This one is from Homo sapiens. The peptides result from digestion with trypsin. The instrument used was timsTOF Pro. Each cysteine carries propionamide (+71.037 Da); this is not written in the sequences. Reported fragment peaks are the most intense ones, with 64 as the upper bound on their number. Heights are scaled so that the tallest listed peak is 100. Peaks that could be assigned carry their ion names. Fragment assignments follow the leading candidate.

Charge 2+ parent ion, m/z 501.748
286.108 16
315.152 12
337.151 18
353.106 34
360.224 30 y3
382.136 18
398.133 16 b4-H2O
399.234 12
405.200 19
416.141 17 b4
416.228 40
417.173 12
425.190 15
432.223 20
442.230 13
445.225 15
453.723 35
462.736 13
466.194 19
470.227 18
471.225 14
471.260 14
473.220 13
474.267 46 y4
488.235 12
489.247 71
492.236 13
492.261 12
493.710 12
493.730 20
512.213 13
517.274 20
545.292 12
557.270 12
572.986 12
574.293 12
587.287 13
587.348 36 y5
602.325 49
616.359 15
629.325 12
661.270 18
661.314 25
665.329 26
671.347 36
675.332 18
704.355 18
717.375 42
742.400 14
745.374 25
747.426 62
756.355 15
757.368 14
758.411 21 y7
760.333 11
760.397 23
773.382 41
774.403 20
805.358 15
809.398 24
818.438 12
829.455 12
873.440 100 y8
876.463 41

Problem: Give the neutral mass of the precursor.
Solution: 1001.481 Da, which is the difference m/z − 1.00728 multiplied by 2.

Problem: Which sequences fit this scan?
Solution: EDGNINVNK 98%

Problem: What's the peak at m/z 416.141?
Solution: It is b4 at m/z 416.141: the first 4 residues (EDGN), charge 1+.

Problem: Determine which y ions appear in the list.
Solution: y3, y4, y5, y7 and y8.

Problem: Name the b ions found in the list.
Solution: b4.